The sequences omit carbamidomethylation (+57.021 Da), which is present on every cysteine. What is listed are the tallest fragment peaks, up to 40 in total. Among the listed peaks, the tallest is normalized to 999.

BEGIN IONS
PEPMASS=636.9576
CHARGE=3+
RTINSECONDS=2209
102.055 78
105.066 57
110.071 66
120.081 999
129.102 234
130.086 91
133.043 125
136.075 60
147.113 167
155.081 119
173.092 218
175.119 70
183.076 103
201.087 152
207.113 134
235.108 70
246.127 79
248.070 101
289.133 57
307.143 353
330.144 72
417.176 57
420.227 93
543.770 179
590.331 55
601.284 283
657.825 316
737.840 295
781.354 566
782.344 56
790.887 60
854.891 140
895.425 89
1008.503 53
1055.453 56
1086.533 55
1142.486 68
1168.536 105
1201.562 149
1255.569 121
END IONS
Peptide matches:
1. EAFSCIDQN(-nh3)RDGIICK [low]
2. EAFSCIDQ(-nh3)NRDGIICK [very low]
Localization is not certain.
Precursor neutral mass: 1907.851 Da
Peaks accounted for for the first candidate:
  102.055 a1
  120.081 imm F
  129.102 y1-H2O
  130.086 y1-NH3
  133.043 imm C(cam)
  147.113 y1
  173.092 a2
  183.076 b2-H2O
  201.087 b2
  207.113 int FS-CO
  235.108 int FS
  248.070 int SC
  289.133 y2-H2O
  307.143 y2
  330.144 b3-H2O
  417.176 b4-H2O
  420.227 y3
  543.770 y9²⁺
  590.331 y5
  601.284 y10²⁺
  657.825 y11²⁺
  737.840 y12²⁺
  781.354 y13²⁺
  854.891 y14²⁺
  1086.533 y9
  1201.562 y10

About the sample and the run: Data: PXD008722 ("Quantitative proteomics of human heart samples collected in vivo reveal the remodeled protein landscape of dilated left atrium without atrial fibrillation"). Sample source (organism): Homo sapiens. Conditions of this sample: material: right atrium biopsy; clinical group: mitral valve regurgitation; fraction: 4. Protein cleavage by trypsin. Spectra were recorded on Q Exactive using HCD fragmentation.